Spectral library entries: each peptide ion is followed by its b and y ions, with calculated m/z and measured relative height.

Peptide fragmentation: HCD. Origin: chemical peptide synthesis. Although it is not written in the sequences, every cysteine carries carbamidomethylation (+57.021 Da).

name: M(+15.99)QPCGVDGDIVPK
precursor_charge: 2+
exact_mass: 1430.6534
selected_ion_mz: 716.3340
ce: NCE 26
peaks:
  147.113: 1  # y1
  244.166: 45  # y2
  276.101: 69  # b2
  343.234: 5  # y3
  373.154: 2  # b3
  456.318: 5  # y4
  530.261: 1  # y10 2+
  533.185: 2  # b4
  578.787: 66  # y11 2+
  590.206: 1  # b5
  628.366: 7  # y6
  642.816: 1  # y12 2+
  689.275: 4  # b6
  743.393: 10  # y7
  804.302: 1  # b7
  842.462: 2  # y8
  899.483: 10  # y9
  976.350: 3  # b9
  1059.514: 4  # y10
  1089.434: 3  # b10
  1156.567: 100  # y11
  1188.502: 10  # b11

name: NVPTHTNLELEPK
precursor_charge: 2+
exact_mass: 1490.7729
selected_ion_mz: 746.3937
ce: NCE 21
peaks:
  214.119: 7  # b2
  244.166: 10  # y2
  486.292: 2  # y4
  540.788: 3  # y9 2+
  549.278: 2  # b5
  639.838: 100  # y11 2+
  689.372: 3  # y12 2+
  842.462: 1  # y7
  943.509: 3  # y8
  1080.568: 2  # y9
  1119.579: 2  # b10
  1181.616: 2  # y10
  1248.622: 8  # b11
  1278.669: 14  # y11

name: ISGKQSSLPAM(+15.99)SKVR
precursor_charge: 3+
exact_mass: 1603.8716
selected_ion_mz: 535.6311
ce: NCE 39
peaks:
  175.119: 44  # y1
  201.123: 22  # b2
  201.645: 1  # y3 2+
  245.161: 2  # y4 2+
  257.653: 1  # b5 2+
  258.145: 1  # b3
  274.187: 16  # y2
  301.169: 1  # b6 2+
  318.679: 11  # y5 2+
  344.685: 2  # b7 2+
  354.197: 17  # y6 2+
  386.240: 10  # b4
  402.282: 18  # y3
  402.723: 100  # y7 2+
  459.266: 4  # y8 2+
  489.314: 66  # y4
  514.298: 19  # b5
  601.330: 19  # b6
  610.327: 2  # y11 2+
  636.350: 31  # y5
  674.374: 2  # y12 2+
  688.362: 30  # b7
  702.885: 1  # y13 2+
  707.387: 36  # y6
  746.401: 2  # y14 2+
  801.446: 10  # b8
  804.440: 75  # y7
  917.524: 4  # y8
  1004.556: 5  # y9
  1091.588: 8  # y10
  1219.646: 2  # y11

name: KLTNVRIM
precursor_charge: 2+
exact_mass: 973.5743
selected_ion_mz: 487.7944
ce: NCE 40
peaks:
  150.058: 7  # y1
  242.186: 14  # b2
  263.142: 4  # y2
  356.727: 3  # b6 2+
  419.243: 5  # y3
  518.312: 10  # y4
  556.345: 5  # b5
  632.355: 21  # y5
  712.446: 1  # b6
  733.403: 100  # y6
  846.487: 60  # y7

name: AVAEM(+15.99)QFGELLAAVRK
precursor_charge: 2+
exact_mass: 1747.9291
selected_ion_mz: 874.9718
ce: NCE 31
peaks:
  147.113: 2  # y1
  171.113: 18  # b2
  242.150: 20  # b3
  303.214: 21  # y2
  371.193: 16  # b4
  402.282: 16  # y3
  473.319: 30  # y4
  518.228: 8  # b5
  544.357: 39  # y5
  646.286: 8  # b6
  657.441: 30  # y6
  689.879: 23  # y12 2+
  754.401: 13  # y13 2+
  770.525: 29  # y7
  789.919: 36  # y14 2+
  793.355: 6  # b7
  839.453: 2  # y15 2+
  899.567: 16  # y8
  956.589: 100  # y9
  979.419: 2  # b9
  1092.503: 2  # b10
  1103.657: 75  # y10
  1205.587: 2  # b11
  1231.716: 39  # y11
  1378.751: 9  # y12
  1507.794: 2  # y13
  1578.831: 2  # y14

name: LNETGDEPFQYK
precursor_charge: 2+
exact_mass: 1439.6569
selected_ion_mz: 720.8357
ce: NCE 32
peaks:
  147.113: 11  # y1
  228.134: 74  # b2
  310.176: 30  # y2
  357.177: 21  # b3
  438.235: 18  # y3
  458.225: 4  # b4
  515.246: 1  # b5
  542.751: 1  # y9 2+
  585.303: 9  # y4
  630.273: 2  # b6
  682.356: 100  # y5
  759.316: 2  # b7
  811.398: 25  # y6
  926.425: 14  # y7
  983.447: 68  # y8
  1084.495: 54  # y9
  1213.537: 25  # y10
  1327.580: 7  # y11

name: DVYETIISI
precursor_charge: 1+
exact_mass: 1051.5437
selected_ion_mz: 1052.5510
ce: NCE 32
peaks:
  215.103: 58  # b2
  219.134: 13  # y2
  332.218: 9  # y3
  378.166: 100  # b3
  507.209: 60  # b4
  608.256: 87  # b5

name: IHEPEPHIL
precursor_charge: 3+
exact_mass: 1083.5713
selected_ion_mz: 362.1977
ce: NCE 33
peaks:
  132.102: 25  # y1
  240.152: 5  # y4 2+
  245.186: 9  # y2
  251.150: 100  # b2
  380.193: 86  # b3
  382.245: 32  # y3
  477.246: 12  # b4
  479.298: 27  # y4